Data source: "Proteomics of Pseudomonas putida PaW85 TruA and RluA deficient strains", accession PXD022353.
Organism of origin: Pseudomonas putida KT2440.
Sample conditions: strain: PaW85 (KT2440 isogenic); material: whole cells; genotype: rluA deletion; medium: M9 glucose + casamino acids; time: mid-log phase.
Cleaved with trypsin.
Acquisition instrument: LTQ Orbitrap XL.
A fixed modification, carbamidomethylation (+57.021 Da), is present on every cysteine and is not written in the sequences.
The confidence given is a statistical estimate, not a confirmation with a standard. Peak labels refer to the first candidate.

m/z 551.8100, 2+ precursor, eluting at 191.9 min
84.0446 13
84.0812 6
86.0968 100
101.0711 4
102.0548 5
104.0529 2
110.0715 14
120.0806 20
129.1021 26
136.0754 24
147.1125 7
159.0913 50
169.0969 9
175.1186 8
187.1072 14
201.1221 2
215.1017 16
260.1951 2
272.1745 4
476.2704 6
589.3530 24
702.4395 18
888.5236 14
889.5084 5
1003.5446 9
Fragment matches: {"imm K-NH3": 84.0812, "imm L/I": 86.0968, "y1-H2O": 129.1021, "y1": 147.1125, "imm W": 159.0913, "a2": 187.1072, "b2": 215.1017, "y2": 260.1951, "y4": 476.2704, "y5": 589.3530, "y6": 702.4395, "y7": 888.5236, "y8": 1003.5446}
Candidate: VDWLIDTLK, 99%
Modifications: none
Calculated monoisotopic mass: 1101.6070 Da
Intensity explained: 73%
Backbone bonds with an ion: 7 of 8
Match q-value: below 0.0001